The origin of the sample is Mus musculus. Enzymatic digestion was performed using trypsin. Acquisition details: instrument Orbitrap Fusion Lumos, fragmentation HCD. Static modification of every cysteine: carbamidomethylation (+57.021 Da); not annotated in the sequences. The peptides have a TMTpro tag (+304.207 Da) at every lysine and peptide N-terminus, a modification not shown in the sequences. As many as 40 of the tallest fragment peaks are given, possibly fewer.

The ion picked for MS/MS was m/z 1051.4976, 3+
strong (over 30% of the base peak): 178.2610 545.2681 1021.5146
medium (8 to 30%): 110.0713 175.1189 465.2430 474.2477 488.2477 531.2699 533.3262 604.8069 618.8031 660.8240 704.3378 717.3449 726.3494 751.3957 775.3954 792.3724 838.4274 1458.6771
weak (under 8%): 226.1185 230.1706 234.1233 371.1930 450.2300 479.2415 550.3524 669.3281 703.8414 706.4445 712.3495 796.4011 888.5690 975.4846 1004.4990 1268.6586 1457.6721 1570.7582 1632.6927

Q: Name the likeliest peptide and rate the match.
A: {"LDW(diox)SHNFTNMLGYTDPQFTELMR": "90%"}

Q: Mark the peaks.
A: {"1021.5146": "y8+", "545.2681": "b6++", "726.3494": "b9++", "110.0713": "imm(H)", "838.4274": "b4+", "175.1189": "y1+", "717.3449": "b9-H2O++", "533.3262": "b2+", "488.2477": "b5++", "751.3957": "b3+", "618.8031": "b7++", "226.1185": "internal PQ", "669.3281": "b8++", "796.4011": "y6+", "1570.7582": "y13+", "975.4846": "b5+", "479.2415": "b5-H2O++", "1457.6721": "y12+"}

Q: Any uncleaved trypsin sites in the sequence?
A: Zero missed sites.